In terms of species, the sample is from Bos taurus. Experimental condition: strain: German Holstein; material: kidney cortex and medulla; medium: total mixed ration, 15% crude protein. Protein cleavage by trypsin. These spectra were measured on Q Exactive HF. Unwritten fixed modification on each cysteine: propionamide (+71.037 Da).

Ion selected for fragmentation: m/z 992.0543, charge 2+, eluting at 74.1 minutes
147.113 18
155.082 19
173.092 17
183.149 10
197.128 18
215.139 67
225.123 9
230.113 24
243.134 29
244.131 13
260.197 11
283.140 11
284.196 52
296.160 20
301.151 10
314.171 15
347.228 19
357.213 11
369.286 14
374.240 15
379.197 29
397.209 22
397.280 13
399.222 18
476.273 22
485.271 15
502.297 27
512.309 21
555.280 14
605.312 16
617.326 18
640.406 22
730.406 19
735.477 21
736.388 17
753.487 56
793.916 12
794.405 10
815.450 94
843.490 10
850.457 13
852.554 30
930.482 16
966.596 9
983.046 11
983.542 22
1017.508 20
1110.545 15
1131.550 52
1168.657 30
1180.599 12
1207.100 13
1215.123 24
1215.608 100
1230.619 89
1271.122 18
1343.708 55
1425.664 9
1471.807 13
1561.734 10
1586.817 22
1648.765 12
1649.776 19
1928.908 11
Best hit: LGIIDKIVNSDPIEESIK (confidence 99%)
PTMs: none; Molecular formula: C88H151N21O30; Calculated mass: 1982.0936 Da; Error: +0.2 ppm; Explained intensity: 63%; Cleavages seen: 14 of 17; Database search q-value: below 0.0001; Organism: Bos taurus; Measured neutral mass: 1982.094 Da; Order not shown by the fragments: L1-I3, P12-I13
Labelled peaks:
- y1 +K, 147.11
- y2 +I, 260.20
- y3 +S, 347.23
- y4 +E, 476.27
- y5 +E, 605.31
- y7 +PI, 815.45
- y8 +D, 930.48
- y9 +S, 1017.51
- y10 +N, 1131.55
- y11 +V, 1230.62
- y12 +I, 1343.71
- y13 +K, 1471.81
- y14 +D, 1586.82
- y14++, 793.92
- y15++ +I, 850.46
- b3 +LGI, 284.20
- b4 +I, 397.28
- b5 +D, 512.31
- b6 +K, 640.41
- b7 +I, 753.49
- b8 +V, 852.55
- b9 +N, 966.60
- b11 +SD, 1168.66
- b7-H2O, 735.48
- a4, 369.29
- parent-H2O++, 983.05
- parent-NH3++, 983.54
- internal IE-CO, 215.14
- internal IE-H2O, 225.12
- internal IE, 243.13
- internal DK, 244.13
- internal VNS-H2O, 283.14
- internal VNS, 301.15
- internal IDK, 357.21
- internal GIID, 399.22